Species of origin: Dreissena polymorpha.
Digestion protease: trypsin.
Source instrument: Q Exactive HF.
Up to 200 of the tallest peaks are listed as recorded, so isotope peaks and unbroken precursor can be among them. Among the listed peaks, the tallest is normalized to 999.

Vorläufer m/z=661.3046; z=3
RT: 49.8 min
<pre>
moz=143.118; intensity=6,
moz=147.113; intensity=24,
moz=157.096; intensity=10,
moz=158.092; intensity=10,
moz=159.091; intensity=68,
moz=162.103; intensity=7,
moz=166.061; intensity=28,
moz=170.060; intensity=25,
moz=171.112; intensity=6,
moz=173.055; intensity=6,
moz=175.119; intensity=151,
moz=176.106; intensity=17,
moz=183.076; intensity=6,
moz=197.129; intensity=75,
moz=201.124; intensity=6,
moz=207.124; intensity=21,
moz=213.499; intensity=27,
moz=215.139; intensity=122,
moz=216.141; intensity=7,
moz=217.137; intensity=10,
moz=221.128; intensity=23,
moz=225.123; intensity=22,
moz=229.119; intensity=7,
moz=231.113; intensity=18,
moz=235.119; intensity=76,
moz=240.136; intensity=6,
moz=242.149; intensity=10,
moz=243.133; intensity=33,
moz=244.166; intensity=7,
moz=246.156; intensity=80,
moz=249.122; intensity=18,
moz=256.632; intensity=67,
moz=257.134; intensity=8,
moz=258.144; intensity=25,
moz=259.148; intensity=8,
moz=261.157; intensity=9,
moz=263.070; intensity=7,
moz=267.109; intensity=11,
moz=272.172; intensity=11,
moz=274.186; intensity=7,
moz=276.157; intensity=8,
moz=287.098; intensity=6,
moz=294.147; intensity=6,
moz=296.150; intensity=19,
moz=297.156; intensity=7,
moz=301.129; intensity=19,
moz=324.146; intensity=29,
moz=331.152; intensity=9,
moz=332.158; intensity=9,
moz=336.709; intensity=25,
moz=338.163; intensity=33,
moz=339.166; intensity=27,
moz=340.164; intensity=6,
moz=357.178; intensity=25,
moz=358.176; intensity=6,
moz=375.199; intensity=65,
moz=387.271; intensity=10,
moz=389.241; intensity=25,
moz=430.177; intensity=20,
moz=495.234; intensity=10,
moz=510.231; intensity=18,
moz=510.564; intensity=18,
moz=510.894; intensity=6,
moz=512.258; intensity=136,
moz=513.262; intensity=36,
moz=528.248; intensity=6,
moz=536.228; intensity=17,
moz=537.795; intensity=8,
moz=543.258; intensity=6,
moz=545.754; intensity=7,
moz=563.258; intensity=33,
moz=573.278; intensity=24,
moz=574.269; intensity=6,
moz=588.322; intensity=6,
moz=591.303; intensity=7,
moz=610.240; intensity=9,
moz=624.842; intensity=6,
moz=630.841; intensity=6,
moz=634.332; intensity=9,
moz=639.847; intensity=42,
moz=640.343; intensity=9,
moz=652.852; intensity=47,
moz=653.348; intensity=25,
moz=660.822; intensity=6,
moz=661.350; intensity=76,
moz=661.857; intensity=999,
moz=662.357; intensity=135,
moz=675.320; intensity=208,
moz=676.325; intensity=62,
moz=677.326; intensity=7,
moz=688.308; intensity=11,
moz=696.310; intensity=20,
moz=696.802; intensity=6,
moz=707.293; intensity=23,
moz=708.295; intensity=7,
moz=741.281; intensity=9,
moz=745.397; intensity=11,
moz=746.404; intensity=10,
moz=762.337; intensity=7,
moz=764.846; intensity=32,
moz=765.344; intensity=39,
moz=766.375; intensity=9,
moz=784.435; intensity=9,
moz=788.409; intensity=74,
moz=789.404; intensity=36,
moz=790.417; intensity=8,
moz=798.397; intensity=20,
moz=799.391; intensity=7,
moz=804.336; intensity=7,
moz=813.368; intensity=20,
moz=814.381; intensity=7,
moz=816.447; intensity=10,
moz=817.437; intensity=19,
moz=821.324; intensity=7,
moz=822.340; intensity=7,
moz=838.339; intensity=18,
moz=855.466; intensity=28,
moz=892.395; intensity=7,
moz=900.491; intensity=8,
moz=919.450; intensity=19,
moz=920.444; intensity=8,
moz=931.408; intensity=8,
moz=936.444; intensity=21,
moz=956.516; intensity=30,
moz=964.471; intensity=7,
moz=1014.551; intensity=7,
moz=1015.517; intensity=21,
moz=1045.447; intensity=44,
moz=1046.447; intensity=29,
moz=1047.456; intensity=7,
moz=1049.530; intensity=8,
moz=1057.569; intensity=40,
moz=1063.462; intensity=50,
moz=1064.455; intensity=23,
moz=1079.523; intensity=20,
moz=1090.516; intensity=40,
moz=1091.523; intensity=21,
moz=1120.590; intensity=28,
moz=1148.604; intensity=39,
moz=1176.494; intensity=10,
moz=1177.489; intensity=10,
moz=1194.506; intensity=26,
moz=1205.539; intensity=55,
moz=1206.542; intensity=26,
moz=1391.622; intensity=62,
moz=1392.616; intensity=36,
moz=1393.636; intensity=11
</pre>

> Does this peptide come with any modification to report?
The answer is no.

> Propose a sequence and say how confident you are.
EINPHWDGNMLYHEAR (0.99)

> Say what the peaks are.
158.092 [y1-NH3] | 159.091 [immonium W] | 173.055 [DG internal] | 175.119 [y1] | 207.124 [PH-CO internal] | 215.139 [a2] | 216.141 [a2 isotope] | 225.123 [b2-H2O] | 235.119 [PH internal] | 243.133 [b2] | 246.156 [y2] | 256.632 [y4++] | 257.134 [y4++ isotope] | 267.109 [HE internal] | 287.098 [DGN internal] | 296.150 [b5++] | 301.129 [YH internal] | 324.146 [HW internal] | 338.163 [y5++] | 357.178 [b3] | 358.176 [y3-NH3] | 375.199 [y3] | 495.234 [y4-NH3] | 512.258 [y4] | 513.262 [y4 isotope] | 536.228 [PHWD internal] | 543.258 [LYHE internal] | 545.754 [y9++] | 573.278 [b5-H2O] | 574.269 [b5-NH3] | 675.320 [y5] | 676.325 [y5 isotope] | 677.326 [y5 2nd isotope] | 696.310 [y11++] | 707.293 [PHWDGN internal] | 708.295 [PHWDGN internal isotope] | 764.846 [y12++] | 765.344 [y12++ isotope] | 788.409 [y6] | 813.368 [y13++] | 892.395 [b7] | 919.450 [y7] | 931.408 [b8-H2O] | 1045.447 [b9-H2O] | 1046.447 [b9-H2O isotope] | 1047.456 [b9-H2O 2nd isotope] | 1063.462 [b9] | 1090.516 [y9] | 1091.523 [y9 isotope] | 1176.494 [b10-H2O] | 1177.489 [b10-NH3] | 1194.506 [b10] | 1205.539 [y10] | 1206.542 [y10 isotope] | 1391.622 [y11] | 1392.616 [y11 isotope]

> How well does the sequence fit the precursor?
The calculated m/z equals 661.3040; accordingly, the error equals +1.0 ppm.

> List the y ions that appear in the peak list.
y1, y2, y3, y4, y5, y6, y7, y9, y10, y11, y12 and y13.

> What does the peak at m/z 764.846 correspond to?
The peak at m/z 764.846 is y12++: the last 12 residues (HWDGNMLYHEAR), charge 2+.